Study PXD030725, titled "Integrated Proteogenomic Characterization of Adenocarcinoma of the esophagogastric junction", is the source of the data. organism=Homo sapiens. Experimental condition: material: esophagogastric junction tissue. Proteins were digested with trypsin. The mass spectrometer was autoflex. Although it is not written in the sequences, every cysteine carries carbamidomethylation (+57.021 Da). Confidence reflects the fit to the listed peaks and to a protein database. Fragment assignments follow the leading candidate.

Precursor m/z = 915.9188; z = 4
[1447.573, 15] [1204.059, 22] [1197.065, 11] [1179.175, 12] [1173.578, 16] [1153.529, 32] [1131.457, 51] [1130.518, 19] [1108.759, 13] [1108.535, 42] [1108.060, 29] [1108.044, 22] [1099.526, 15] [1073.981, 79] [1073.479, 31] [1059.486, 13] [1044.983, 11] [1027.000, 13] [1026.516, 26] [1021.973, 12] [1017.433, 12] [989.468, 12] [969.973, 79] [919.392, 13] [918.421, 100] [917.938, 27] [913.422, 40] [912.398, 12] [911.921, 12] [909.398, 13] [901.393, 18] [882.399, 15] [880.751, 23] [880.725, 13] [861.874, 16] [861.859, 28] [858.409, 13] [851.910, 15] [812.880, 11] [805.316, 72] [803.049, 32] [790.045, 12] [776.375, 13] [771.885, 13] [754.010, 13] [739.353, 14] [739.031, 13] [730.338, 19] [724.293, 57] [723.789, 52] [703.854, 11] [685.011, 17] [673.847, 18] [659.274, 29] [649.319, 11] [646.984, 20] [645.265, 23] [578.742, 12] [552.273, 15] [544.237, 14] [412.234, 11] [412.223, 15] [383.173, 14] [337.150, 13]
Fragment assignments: 412.234 -> b4 | 646.984 -> y16(3+) | 659.274 -> b12(2+) | 673.847 -> y11(2+) | 723.789 -> b13(2+) | 724.293 -> b13(2+) M+1 | 739.031 -> y18(3+) | 805.316 -> b14(2+) | 812.880 -> y13(2+) | 861.859 -> b15(2+) | 901.393 -> b9 | 909.398 -> b16-H2O(2+) | 913.422 -> y15(2+) | 918.421 -> b16(2+) | 969.973 -> y16(2+) | 1026.516 -> y17(2+) | 1099.526 -> y18-NH3(2+) | 1108.044 -> y18(2+) | 1131.457 -> b11
Best hit: ARPSETGSDDDWEYLLNSDYHQNVESHLLNR
Assignment confidence: 90%
Intensity explained: 45%
Backbone bonds with an ion: 10 of 30
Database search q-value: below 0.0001
Protein match: Anaphase-promoting complex subunit 1 (ANAPC1, Q9H1A4)
Protein's organism: Homo sapiens
Neutral mass: 3659.646 Da
Order not fixed by the main ion series: A1-S4, E5-D9, N17-S18, D19-Y20, H21-R31